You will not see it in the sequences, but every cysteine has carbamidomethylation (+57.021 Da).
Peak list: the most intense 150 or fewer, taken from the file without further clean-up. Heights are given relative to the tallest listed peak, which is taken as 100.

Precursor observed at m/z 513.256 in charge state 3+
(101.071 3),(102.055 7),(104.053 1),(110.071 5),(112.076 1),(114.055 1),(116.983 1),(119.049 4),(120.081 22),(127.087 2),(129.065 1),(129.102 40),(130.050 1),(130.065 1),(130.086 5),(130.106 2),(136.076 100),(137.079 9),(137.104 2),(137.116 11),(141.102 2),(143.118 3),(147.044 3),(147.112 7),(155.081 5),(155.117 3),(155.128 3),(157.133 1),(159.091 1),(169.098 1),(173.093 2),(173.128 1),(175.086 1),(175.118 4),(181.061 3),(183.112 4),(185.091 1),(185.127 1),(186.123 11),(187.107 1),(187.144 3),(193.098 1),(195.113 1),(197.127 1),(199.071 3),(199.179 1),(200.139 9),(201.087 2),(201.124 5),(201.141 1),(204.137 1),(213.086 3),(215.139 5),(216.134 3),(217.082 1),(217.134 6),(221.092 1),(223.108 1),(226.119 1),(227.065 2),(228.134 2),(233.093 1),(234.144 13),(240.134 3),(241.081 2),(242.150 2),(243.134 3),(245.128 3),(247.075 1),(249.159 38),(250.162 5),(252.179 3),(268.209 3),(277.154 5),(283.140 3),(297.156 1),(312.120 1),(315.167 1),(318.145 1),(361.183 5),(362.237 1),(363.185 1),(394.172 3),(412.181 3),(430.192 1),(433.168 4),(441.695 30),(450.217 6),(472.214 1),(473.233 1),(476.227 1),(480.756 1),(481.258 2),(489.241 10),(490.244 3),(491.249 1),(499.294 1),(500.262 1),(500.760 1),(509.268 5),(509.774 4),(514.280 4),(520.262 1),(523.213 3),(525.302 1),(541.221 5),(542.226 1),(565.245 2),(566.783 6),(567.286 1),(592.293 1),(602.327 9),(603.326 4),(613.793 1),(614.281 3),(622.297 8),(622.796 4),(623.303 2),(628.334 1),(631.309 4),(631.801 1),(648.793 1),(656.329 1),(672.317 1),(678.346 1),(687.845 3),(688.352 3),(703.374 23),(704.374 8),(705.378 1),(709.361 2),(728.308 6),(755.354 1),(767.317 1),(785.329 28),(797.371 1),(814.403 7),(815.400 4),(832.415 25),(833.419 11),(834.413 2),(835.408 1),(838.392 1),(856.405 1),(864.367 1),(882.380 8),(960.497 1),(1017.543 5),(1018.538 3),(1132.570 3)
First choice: YLEN[+0.9840]GKETLQRAD (high)
Backbone bonds with an ion: 10 of 12 | Neutral mass: 1536.746 Da
Peak identities: [(101.071, "immonium Q"), (102.055, "immonium E"), (136.076, "immonium Y"), (137.079, "immonium Y isotope"), (186.123, "internal GK"), (187.144, "internal TL-CO"), (197.127, "internal TL-H2O"), (215.139, "internal TL"), (242.150, "internal LQ"), (243.134, "internal LE"), (245.128, "y4^2"), (249.159, "a2"), (250.162, "a2 isotope"), (277.154, "b2"), (297.156, "internal GKE-H2O"), (315.167, "internal GKE"), (361.183, "y3"), (430.192, "internal EN[+0.9840]GK"), (472.214, "y4-NH3"), (480.756, "y8^2"), (489.241, "y4"), (490.244, "y4 isotope"), (491.249, "y4 2nd isotope"), (500.262, "y9-H2O^2"), (500.760, "y9-H2O^2 isotope"), (509.268, "y9^2"), (509.774, "y9^2 isotope"), (566.783, "y10^2"), (567.286, "y10^2 isotope"), (602.327, "y5"), (603.326, "y5 isotope"), (622.297, "y11-H2O^2"), (622.796, "y11-H2O^2 isotope"), (623.303, "y11-H2O^2 2nd isotope"), (631.309, "y11^2"), (687.845, "y12^2"), (688.352, "y12^2 isotope"), (703.374, "y6"), (704.374, "y6 isotope"), (705.378, "y6 2nd isotope"), (814.403, "y7-H2O"), (815.400, "y7-H2O isotope"), (832.415, "y7"), (833.419, "y7 isotope"), (960.497, "y8"), (1017.543, "y9"), (1018.538, "y9 isotope"), (1132.570, "y10")]

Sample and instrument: The sample was sourced from Homo sapiens. Experimental condition: material: breast tumour tissue (FFPE) spiked with super-SILAC mix. The method of fragmentation was HCD.